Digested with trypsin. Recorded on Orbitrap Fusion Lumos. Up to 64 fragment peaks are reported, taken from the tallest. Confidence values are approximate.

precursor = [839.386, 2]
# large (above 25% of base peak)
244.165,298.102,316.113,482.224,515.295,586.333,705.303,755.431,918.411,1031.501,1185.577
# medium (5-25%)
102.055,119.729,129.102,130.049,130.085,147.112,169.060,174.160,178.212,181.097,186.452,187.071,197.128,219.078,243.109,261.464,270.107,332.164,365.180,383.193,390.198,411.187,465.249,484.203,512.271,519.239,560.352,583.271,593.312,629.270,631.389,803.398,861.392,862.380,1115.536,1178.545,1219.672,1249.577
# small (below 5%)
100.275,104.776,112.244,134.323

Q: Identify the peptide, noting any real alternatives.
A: EGEIAM(+15.99)LGGVGEENEK (confidence 0.99)

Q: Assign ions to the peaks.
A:
y1 147.11
y3 390.20
y4 519.24
y6 705.30
y8 861.39
y9 918.41
y10 1031.50
y12 1249.58
b2 187.07
b3 316.11
y1-18 129.10
y1-17 130.09
y12-64 1185.58
b2-18 169.06
b3-18 298.10
b4-18 411.19
b5-18 482.22
b6-64 583.27
a1 102.06
internal AM(+15.99) 219.08
internal IAM(+15.99) 332.16

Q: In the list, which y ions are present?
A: y1, y3, y4, y6, y8, y9, y10 and y12.

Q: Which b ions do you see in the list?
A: b2 and b3.

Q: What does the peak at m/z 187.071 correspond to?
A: The peak at m/z 187.071 belongs to b2, i.e. the first 2 residues (EG), charge 1+.

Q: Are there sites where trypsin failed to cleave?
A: No site was missed.